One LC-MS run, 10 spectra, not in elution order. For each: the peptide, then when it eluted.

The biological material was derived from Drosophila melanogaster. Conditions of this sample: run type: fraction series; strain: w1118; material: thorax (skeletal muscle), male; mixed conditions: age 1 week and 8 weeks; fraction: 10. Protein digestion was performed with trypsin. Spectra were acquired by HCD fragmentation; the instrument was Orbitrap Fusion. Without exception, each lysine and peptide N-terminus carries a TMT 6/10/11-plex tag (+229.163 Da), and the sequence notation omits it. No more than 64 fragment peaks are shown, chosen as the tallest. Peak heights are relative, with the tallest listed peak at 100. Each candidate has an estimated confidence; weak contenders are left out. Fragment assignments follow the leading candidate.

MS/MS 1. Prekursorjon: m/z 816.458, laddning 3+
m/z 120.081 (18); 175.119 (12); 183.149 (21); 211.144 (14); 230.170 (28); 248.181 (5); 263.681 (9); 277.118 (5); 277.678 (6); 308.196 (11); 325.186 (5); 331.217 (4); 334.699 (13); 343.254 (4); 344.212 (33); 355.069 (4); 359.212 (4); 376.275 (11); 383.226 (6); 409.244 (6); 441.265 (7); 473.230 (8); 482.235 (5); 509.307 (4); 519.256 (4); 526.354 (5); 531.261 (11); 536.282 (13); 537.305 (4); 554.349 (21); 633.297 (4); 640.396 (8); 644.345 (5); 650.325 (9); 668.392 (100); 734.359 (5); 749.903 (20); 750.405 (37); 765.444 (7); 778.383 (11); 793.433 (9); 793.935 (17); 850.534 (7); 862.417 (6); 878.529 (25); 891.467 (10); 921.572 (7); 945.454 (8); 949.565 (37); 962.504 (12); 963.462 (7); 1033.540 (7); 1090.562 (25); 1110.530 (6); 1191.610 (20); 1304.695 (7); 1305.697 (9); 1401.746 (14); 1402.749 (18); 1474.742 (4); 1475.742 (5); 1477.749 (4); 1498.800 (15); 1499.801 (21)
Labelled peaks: y1 +R (175.119), y4 +PYT (536.282), y5 +N (650.325), y6 +Q (778.383), y7 +L (891.467), y8 +A (962.504), y9 +A (1033.540), y10 +G (1090.562), y11 +T (1191.610), y12 +L (1304.695), y13 +P (1401.746), y14 +P (1498.800), y14(2+) (749.903), b1 +N (344.212), b2 +P (441.265), b3 +L (554.349), b4 +N (668.392), b5 +P (765.444), b6 +L (878.529), b7 +A (949.565), y4-NH3 (519.256), y5-NH3 (633.297), a3 (526.354), a4 (640.396), a6 (850.534), a7 (921.572), internal PL-CO (183.149), internal PL (211.144), internal PPL (308.196), internal PLN (325.186), internal PPLT (409.244), internal PPLTGA (537.305), whole tag (230.170), y12 M+1 (1305.697), y13 M+1 (1402.749), y14 M+1 (1499.801)
Shortlist:
#1 NPLNPLAPPLTGAALQNPYTR (0.99)
Recorded at 110.9 min

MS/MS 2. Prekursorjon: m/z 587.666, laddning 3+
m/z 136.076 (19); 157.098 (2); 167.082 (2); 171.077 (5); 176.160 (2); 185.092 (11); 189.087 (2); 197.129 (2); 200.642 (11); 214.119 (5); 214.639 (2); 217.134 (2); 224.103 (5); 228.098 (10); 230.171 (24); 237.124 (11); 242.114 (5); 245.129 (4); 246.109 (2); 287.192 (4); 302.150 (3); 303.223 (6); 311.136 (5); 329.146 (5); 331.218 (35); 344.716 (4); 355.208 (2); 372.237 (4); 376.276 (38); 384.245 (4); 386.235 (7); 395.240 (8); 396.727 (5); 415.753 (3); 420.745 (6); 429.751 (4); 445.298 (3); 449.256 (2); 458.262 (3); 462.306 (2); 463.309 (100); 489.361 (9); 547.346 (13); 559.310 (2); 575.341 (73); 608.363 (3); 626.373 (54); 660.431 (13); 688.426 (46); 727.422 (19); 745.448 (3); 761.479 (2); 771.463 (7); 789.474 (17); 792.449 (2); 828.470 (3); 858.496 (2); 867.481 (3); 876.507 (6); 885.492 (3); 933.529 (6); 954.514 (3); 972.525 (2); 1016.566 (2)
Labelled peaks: y1 +K (376.276), y2 +S (463.309), y3 +Y (626.373), y4 +T (727.422), y5 +T (828.470), y6 +G (885.492), y7 +S (972.525), b1 +T (331.218), b3 +PF (575.341), b4 +L (688.426), b5 +T (789.474), b6 +S (876.507), b7 +G (933.529), y2-H2O (445.298), y3-H2O (608.363), y4-H2O(2+) (355.208), y6-H2O (867.481), y7-H2O (954.514), b5-H2O (771.463), b6-H2O (858.496), b8-H2O (1016.566), a1 (303.223), a3 (547.346), a4 (660.431), a5 (761.479), internal TS-H2O (171.077), internal TS (189.087), internal PF-CO (217.134), internal TSG-H2O (228.098), internal PF (245.129), internal TSG (246.109), imm(Y) (136.076), whole tag (230.171)
Shortlist:
#1 TPFLTSGTTYSK (0.99)
Recorded at 67.5 min

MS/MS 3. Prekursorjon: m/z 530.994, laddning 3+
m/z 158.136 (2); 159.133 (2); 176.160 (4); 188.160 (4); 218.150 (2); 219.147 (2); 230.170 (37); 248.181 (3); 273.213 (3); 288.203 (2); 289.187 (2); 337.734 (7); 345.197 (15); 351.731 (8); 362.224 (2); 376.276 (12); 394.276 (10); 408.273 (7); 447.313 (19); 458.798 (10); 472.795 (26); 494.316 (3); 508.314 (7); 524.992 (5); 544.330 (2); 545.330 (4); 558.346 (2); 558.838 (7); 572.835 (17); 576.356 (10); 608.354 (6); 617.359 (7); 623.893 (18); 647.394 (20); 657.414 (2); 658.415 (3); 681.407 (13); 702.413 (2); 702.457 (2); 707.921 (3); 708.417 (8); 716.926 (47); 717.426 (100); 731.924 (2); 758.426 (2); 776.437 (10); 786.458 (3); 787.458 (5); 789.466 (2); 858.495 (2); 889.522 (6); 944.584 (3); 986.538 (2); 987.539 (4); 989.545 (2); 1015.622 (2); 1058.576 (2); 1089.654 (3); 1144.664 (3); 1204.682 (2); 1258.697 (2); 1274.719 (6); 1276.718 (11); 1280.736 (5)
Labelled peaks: y1 +K (376.276), y2 +A (447.313), y3 +E (576.356), y4 +A (647.394), y5 +E (776.437), y6 +L (889.522), y7(2+) +K (623.893), b1 +D (345.197), b2 +K (702.457), b2(2+) (351.731), b3(2+) +L (408.273), b4 +E (944.584), b4(2+) (472.795), b5 +A (1015.622), b5(2+) (508.314), b6 +E (1144.664), b6(2+) (572.835), b7(2+) +A (608.354), y3-H2O (558.346), y5-H2O (758.426), prec-H2O(3+) (524.992), whole tag (230.170)
Shortlist:
#1 DKLEAEAK (0.99)
Recorded at 35.9 min

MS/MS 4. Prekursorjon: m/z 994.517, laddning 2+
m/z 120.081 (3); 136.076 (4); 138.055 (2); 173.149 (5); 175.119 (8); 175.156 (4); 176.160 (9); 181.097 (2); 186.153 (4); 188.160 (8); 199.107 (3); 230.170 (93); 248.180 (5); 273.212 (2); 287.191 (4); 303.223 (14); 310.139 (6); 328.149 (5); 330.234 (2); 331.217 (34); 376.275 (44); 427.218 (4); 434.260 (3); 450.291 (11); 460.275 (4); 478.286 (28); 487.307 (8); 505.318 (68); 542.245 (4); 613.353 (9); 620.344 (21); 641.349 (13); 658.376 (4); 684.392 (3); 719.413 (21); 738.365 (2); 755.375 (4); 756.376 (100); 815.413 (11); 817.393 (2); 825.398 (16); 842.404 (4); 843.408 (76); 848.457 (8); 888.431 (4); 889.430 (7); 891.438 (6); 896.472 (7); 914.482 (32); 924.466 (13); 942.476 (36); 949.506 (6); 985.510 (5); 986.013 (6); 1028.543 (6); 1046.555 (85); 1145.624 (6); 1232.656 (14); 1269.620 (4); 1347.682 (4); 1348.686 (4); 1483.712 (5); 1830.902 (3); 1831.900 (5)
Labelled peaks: y1 +K (376.275), y2 +E (505.318), y3 +D (620.344), y4 +V (719.413), y5 +E (848.457), y6 +T (949.506), y7 +P (1046.555), y8 +V (1145.624), y9 +S (1232.656), y10 +D (1347.682), b1 +T (331.217), b2 +F (478.286), b3 +Y (641.349), b4 +D (756.376), b5 +S (843.408), b6 +V (942.476), b9 +PTE (1269.620), b11 +VD (1483.712), y2-H2O (487.307), y7-H2O (1028.543), b2-H2O (460.275), b4-H2O (738.365), b5-H2O (825.398), b6-H2O (924.466), a1 (303.223), a2 (450.291), a3 (613.353), a5 (815.413), a6 (914.482), prec-H2O(2+) (985.510), internal PT-H2O (181.097), internal PT (199.107), internal PTE-H2O (310.139), internal PTE (328.149), internal VPTE (427.218), internal PTEVD (542.245), imm(F) (120.081), imm(Y) (136.076), whole tag (230.170), prec-H2O(2+) M+1 (986.013), y10 M+1 (1348.686)
Shortlist:
#1 TFYDSVPTEVDEK (0.99)
Recorded at 70.0 min

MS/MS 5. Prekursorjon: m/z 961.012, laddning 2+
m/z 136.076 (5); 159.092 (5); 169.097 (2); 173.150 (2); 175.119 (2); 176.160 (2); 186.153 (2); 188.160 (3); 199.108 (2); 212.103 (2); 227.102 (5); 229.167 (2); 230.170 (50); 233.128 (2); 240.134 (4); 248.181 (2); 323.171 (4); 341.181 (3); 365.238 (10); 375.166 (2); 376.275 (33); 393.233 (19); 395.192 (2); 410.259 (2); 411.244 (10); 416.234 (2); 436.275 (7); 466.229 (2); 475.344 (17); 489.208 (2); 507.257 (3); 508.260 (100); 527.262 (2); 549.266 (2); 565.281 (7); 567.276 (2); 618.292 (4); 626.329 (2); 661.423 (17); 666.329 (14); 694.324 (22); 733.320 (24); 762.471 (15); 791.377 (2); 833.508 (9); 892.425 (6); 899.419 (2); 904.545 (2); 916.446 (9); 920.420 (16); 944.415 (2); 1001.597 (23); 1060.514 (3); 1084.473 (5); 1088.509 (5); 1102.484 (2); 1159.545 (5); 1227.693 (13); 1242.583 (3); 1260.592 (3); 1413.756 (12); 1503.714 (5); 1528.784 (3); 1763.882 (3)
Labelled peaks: y1 +K (376.275), y2 +V (475.344), y3 +W (661.423), y4 +T (762.471), y5 +A (833.508), y6 +A (904.545), y7 +P (1001.597), y9 +PE (1227.693), y11 +GE (1413.756), y12 +D (1528.784), b1 +Y (393.233), b2 +D (508.260), b3 +G (565.281), b4 +E (694.324), b5 +P (791.377), b6 +E (920.420), b8 +PA (1088.509), b9 +A (1159.545), b10 +T (1260.592), b10-H2O (1242.583), a1 (365.238), a4 (666.329), a6 (892.425), a8 (1060.514), internal PA (169.097), internal EP-CO (199.108), internal EP (227.102), internal PAA (240.134), internal PAAT (341.181), internal PEPA (395.192), internal PEPAA (466.229), internal PAATW (527.262), internal PEPAAT (567.276), internal PAATWV (626.329), imm(Y) (136.076), imm(W) (159.092), whole tag (230.170)
Shortlist:
#1 YDGEPEPAATWVK (0.99)
Likely co-fragmented peptide: ADSDDPNASYIPYNNVPMGATHFR, charge 3, m/z 961.12; its peaks: y1 (175.119), b2 (416.234), b4 (618.292), b5 (733.320), y8 (916.446), b7 (944.415), b9 (1102.484), y13 (1503.714)
Recorded at 69.7 min

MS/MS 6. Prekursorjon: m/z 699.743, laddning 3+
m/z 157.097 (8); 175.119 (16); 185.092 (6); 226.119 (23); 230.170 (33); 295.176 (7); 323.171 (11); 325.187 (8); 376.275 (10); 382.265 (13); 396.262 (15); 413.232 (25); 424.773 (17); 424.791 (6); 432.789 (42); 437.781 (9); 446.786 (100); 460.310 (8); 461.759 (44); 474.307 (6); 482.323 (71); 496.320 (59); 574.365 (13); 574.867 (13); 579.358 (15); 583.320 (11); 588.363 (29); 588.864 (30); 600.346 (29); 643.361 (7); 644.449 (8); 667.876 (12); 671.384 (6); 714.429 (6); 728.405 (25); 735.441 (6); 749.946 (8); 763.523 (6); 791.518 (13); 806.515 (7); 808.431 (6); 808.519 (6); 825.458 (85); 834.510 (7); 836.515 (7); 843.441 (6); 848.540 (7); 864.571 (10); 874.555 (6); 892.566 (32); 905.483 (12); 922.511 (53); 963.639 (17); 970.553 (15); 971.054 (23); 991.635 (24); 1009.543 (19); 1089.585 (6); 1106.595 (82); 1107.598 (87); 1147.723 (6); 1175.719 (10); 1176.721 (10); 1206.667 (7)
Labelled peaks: y1 +R (175.119), y5 (600.346), y6 +A (671.384), y7 +G (728.405), y8 +P (825.458), y8(2+) (413.232), y9 +P (922.511), y9(2+) (461.759), y10 +S (1009.543), y11 +P (1106.595), b2 +GK (644.449), b3 +F (791.518), b3(2+) (396.262), b4 +T (892.566), b4(2+) (446.786), b5 +V (991.635), b5(2+) (496.320), b7 +PS (1175.719), b7(2+) (588.363), y5-NH3 (583.320), y8-NH3 (808.431), y9-NH3 (905.483), b4-H2O (874.555), b4-H2O(2+) (437.781), b7-H2O(2+) (579.358), a3 (763.523), a4 (864.571), a5 (963.639), a7 (1147.723), internal PS-CO (157.097), internal PS (185.092), internal PQ (226.119), internal PPGA (323.171), internal PQV (325.187), whole tag (230.170), b7(2+) M+1 (588.864), y11 M+1 (1107.598), b7 M+1 (1176.721)
Shortlist:
#1 GKFTVPSPPGAPQVTR (0.99)
Recorded at 63.1 min

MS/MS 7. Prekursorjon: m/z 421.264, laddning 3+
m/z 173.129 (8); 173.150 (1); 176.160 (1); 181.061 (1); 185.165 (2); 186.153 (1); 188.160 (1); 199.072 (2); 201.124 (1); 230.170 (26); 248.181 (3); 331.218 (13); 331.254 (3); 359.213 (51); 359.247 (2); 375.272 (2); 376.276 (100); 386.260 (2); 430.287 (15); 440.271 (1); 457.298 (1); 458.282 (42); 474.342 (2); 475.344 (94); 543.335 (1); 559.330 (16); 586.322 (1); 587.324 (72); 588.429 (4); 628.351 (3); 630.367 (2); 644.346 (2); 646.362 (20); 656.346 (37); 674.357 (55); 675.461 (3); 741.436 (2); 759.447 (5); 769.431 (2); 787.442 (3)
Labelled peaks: y1 +K (376.276), y2 +V (475.344), y3 +I (588.429), y4 +S (675.461), b1 +E (359.213), b2 +V (458.282), b3 +E (587.324), b4 +S (674.357), b5 +I (787.442), y1-NH3 (359.247), b2-H2O (440.271), b4-H2O (656.346), b5-H2O (769.431), a1 (331.218), a2 (430.287), a3 (559.330), a4 (646.362), a5 (759.447), internal SI-CO (173.129), internal SI (201.124), whole tag (230.170)
Shortlist:
#1 EVESIVK (0.99)
Recorded at 50.4 min

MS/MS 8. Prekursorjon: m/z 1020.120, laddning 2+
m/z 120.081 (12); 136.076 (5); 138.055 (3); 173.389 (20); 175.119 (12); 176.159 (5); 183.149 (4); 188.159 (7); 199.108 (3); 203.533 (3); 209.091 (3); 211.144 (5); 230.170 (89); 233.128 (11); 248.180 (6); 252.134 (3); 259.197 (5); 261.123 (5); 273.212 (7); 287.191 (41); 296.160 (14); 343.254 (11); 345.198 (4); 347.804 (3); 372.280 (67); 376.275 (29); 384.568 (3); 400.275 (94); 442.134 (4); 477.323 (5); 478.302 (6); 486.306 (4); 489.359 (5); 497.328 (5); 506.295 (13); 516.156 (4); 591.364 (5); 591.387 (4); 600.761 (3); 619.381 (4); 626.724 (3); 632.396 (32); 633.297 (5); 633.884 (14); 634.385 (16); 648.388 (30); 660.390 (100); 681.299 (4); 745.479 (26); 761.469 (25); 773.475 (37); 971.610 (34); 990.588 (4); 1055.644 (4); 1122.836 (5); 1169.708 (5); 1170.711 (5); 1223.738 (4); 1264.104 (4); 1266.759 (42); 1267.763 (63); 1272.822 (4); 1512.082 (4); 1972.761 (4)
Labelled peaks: y1 +K (376.275), y2 +T (477.323), y3 +N (591.364), y4 +G (648.388), y5 +I (761.469), y7 +PI (971.610), y7(2+) (486.306), y9 +PT (1169.708), y10 +P (1266.759), y10(2+) (633.884), b1 +G (287.191), b2 +I (400.275), b3 +P (497.328), b4 +Y (660.390), b5 +I (773.475), a1 (259.197), a2 (372.280), a4 (632.396), a5 (745.479), internal IP-CO (183.149), internal PT (199.108), internal IP (211.144), internal PY-CO (233.128), internal PY (261.123), internal PPT (296.160), internal PPTPI (506.295), internal PPTPII (619.381), imm(Y) (136.076), whole tag (230.170), y10(2+) M+1 (634.385), y9 M+1 (1170.711), y10 M+1 (1267.763)
Shortlist:
#1 GIPYIPPTPIIGNTK (0.99)
Recorded at 114.4 min

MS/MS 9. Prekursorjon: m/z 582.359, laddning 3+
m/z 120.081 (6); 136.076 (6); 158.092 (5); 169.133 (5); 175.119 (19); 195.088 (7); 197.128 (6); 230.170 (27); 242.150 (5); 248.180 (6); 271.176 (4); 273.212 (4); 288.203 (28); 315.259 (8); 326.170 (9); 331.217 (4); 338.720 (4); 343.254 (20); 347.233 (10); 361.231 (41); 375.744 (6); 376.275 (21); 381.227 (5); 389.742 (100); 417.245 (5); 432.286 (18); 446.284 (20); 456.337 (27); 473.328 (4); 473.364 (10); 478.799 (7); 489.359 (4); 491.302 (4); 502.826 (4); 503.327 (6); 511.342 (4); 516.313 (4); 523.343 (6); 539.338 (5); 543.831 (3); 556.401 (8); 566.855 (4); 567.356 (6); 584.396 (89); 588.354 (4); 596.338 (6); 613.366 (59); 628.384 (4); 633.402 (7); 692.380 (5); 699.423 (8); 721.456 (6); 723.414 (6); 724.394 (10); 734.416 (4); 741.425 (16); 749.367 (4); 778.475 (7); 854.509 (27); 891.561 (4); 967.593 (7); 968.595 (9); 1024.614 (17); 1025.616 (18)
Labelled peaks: y1 +R (175.119), y2 +L (288.203), y3 +E (417.245), y4 +V (516.313), y5 +P (613.366), y6 +Q (741.425), y7 +L (854.509), y8 +L (967.593), y9 +G (1024.614), b1 +I (343.254), b2 +L (456.337), b3 +Q (584.396), b4 +H (721.456), b4(2+) (361.231), b5 +G (778.475), b5(2+) (389.742), b6 +L (891.561), b6(2+) (446.284), b7(2+) +L (502.826), b8(2+) +Q (566.855), y1-NH3 (158.092), y2-NH3 (271.176), y5-NH3 (596.338), y6-H2O (723.414), y6-NH3 (724.394), b5-NH3(2+) (381.227), a1 (315.259), a3 (556.401), internal PV-CO (169.133), internal HG (195.088), internal PV (197.128), internal LQ (242.150), internal PVE (326.170), whole tag (230.170), y9 M+1 (1025.616)
Shortlist:
#1 ILQHGLLQPVELR (0.99)
Recorded at 86.3 min

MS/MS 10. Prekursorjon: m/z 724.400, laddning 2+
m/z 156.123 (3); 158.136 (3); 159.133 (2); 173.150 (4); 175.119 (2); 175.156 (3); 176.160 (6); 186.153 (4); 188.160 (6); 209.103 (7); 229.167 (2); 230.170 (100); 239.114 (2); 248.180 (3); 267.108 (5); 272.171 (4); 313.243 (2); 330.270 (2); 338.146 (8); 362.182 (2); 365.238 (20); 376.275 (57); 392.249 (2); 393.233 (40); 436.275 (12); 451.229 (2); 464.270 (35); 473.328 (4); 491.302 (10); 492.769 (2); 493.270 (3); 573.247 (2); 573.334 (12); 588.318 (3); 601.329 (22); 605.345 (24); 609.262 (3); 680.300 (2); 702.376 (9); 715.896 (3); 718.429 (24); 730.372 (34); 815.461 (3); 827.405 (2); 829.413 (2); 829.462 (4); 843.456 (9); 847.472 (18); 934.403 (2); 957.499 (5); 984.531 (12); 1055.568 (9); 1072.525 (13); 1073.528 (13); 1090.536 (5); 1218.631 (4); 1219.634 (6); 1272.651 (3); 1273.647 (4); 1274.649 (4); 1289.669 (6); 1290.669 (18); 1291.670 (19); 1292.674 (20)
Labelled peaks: y1 +K (376.275), y2 +D (491.302), y3 +N (605.345), y4 +I (718.429), y5 +E (847.472), y6 +H (984.531), y6(2+) (492.769), y7 +A (1055.568), b1 +Y (393.233), b2 +A (464.270), b3 +H (601.329), b4 +E (730.372), b5 +I (843.456), b6 +N (957.499), b7 +D (1072.525), y3-NH3 (588.318), y5-H2O (829.462), a1 (365.238), a2 (436.275), a3 (573.334), a4 (702.376), a5 (815.461), internal AH (209.103), internal HE-CO (239.114), internal HE (267.108), internal AHE (338.146), internal AHEI (451.229), whole tag (230.170), b7 M+1 (1073.528)
Shortlist:
#1 YAHEINDK (0.99)
Recorded at 29.9 min